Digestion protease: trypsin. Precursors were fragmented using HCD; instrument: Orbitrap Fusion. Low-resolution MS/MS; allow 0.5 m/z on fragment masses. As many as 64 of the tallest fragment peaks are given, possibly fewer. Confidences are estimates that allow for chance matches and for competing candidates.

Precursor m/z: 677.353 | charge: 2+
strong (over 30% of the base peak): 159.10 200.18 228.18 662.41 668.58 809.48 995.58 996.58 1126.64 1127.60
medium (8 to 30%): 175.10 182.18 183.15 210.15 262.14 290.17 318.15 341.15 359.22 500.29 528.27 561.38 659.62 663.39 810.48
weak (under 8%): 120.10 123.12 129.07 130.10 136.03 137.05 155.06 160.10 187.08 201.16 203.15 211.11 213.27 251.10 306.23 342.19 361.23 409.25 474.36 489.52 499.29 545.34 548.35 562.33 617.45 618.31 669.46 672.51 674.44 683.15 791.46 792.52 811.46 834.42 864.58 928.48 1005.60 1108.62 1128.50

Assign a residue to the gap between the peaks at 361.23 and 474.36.
Here the gap is 113.13, a match for leucine or isoleucine (L/I) with its residue mass of 113.08.

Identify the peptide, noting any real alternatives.
QVMWFTSLVSR (confidence 0.99)

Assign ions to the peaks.
y(1) +R 175.10; y(2) +S 262.14; y(3) +V 361.23; y(4) +L 474.36; y(5) +S 561.38; y(6) +T 662.41; y(7) +F 809.48; y(8) +W 995.58; y(9) +M 1126.64; b(2) +QV 228.18; b(3) +M 359.22; b(4) +W 545.34; y(7)-H2O 791.46; y(9)-H2O 1108.62; b(2)-H2O 210.15; b(3)-H2O 341.15; b(4)-NH3 528.27; b(5)-H2O 674.44; a(2) 200.18; precursor-H2O++ 668.58; immonium F 120.10; immonium W 159.10; y(5) isotope 562.33; y(6) isotope 663.39; y(7) isotope 810.48; y(8) isotope 996.58; y(9) isotope 1127.60

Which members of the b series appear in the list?
b2, b3 and b4.

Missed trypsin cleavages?
There are none.